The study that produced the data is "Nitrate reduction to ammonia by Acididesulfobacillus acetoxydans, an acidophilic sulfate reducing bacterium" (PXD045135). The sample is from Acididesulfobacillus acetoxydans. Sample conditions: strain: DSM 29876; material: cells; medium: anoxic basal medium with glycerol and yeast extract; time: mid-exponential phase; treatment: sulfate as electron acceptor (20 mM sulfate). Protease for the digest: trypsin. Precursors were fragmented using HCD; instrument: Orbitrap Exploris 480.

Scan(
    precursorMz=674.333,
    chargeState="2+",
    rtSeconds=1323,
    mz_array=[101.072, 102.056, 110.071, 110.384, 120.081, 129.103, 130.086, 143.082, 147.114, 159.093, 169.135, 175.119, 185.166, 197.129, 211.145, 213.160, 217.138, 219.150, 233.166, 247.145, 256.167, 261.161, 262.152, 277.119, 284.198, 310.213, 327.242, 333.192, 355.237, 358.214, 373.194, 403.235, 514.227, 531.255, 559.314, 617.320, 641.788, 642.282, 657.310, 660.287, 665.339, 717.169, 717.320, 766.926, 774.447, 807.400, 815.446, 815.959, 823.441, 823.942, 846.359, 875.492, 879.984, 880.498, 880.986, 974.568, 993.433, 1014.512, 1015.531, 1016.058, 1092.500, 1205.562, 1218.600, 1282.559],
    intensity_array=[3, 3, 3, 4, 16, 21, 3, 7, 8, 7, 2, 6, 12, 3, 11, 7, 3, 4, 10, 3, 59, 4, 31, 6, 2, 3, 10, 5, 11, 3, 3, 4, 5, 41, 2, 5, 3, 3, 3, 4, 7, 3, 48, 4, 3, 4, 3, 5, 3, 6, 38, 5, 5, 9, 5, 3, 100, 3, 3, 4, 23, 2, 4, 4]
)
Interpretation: AALVFEGEPGDSR 99%
Molecular formula: C58H90N16O21; Calculated mass: 1346.6466 Da; Share of listed intensity explained: 68%; Bond coverage: 8 of 12; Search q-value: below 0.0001; Protein's organism: Acididesulfobacillus acetoxydans; Measured neutral mass: 1346.651 Da
Identified fragments: 102.056 is imm(E), 120.081 is imm(F), 143.082 is b2, 175.119 is y1, 185.166 is int LV-CO, 213.160 is int LV, 219.150 is int VF-CO, 247.145 is int VF, 256.167 is b3, 262.152 is y2, 277.119 is int FE, 284.198 is int ALV, 327.242 is a4, 355.237 is b4, 514.227 is y5-NH3, 531.255 is y5, 642.282 is y6-H2O, 717.320 is y7, 846.359 is y8, 993.433 is y9, 1092.500 is y10